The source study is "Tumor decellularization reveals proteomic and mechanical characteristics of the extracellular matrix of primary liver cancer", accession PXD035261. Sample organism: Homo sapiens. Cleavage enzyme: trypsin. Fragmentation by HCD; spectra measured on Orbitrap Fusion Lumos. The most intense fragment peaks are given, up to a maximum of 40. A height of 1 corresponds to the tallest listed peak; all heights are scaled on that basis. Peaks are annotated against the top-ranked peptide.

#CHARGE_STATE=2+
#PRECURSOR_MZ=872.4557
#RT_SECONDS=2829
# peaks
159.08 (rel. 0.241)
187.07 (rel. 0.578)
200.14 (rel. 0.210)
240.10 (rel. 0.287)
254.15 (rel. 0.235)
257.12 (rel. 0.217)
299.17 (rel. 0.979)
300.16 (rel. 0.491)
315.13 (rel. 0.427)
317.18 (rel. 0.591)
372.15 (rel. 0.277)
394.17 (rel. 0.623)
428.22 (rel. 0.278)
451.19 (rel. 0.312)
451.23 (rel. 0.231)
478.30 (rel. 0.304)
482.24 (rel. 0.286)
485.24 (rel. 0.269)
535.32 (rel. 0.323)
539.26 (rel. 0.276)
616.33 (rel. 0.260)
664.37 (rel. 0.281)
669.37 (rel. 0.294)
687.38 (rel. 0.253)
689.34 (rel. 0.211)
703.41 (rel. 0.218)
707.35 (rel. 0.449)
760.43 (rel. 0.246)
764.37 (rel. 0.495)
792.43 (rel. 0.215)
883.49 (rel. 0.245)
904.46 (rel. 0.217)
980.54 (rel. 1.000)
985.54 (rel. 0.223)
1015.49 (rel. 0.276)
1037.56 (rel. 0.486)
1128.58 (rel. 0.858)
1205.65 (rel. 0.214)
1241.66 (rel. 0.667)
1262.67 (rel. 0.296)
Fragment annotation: y10+ at 980.54; y3-H2O+ at 299.17; b14+ at 1128.58; b15+ at 1241.66; b5-NH3+ at 394.17; y3+ at 317.18; int GE at 187.07; b10+ at 764.37; y3-NH3+ at 300.16; y11+ at 1037.56; b9+ at 707.35; int GEQ at 315.13; int PPGLIG at 535.32; int PPGLI at 478.30; y14+ at 1262.67; b3-NH3+ at 240.10; b6+ at 482.24; y4-H2O+ at 428.22; int GEQG at 372.15; b7+ at 539.26; b13+ at 1015.49; y5-H2O+ at 485.24; y6+ at 616.33; y9+ at 883.49; int GE-CO at 159.08; int PAGPAG at 451.23; b3+ at 257.12; y13+ at 1205.65; b9-H2O+ at 689.34
Best hit: GAQGPAGPAGPPGLIGEQGI
Confidence: 99%
Other possibilities: n/a
Error: +1.0 ppm | Matched intensity: 82% | Bond coverage: 10 of 19 | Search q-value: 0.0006 | Protein match: Collagen alpha-3(VI) chain (COL6A3, P12111) | Residues: 2228-2247 | Organism: Homo sapiens